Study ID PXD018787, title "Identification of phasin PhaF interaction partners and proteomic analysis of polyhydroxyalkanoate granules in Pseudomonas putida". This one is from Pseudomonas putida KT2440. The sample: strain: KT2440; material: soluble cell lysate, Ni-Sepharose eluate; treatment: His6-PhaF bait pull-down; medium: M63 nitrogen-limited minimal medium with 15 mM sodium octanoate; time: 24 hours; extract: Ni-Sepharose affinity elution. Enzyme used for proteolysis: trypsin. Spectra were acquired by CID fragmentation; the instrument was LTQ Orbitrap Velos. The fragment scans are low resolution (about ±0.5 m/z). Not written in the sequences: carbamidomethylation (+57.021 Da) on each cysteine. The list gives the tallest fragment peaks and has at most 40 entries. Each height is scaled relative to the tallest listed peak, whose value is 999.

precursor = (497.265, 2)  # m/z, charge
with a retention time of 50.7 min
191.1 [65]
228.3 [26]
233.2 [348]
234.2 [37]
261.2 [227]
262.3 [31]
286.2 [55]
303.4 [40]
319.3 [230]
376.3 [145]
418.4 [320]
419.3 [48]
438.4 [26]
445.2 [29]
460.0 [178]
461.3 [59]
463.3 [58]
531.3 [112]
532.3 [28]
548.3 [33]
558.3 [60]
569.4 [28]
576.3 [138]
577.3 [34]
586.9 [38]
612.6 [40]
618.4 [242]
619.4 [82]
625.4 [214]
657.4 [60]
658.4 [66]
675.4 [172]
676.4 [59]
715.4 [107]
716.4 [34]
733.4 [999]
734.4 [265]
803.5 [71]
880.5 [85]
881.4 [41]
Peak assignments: y2 191.1 | a2 233.2 | b2 261.2 | y3 319.3 | b3 376.3 | y4 418.4 | y4+i 419.3 | b4-18 445.2 | b8(2+) 460.0 | b4 463.3 | y5 531.3 | y5+i 532.3 | a5 548.3 | b5-18 558.3 | b5 576.3 | b5+i 577.3 | y6 618.4 | y6+i 619.4 | b6-18 657.4 | b6-17 658.4 | b6 675.4 | b6+i 676.4 | y7-18 715.4 | y7 733.4 | y7+i 734.4 | b7 803.5 | y8 880.5 | y8+i 881.4
Proposed peptides:
* LFDSLVKDG - 99%
Mods: none | Monoisotopic mass: 992.5179 Da | Matched intensity: 87% | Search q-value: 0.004 | Protein: Polyhydroxyalkanoate granule-associated protein GA2 (PP_5007, Q88D21) | Protein positions: 43-51 | Protein's organism: Pseudomonas putida | Precursor neutral mass: 992.515 Da | Specificity: one end was not made by the enzyme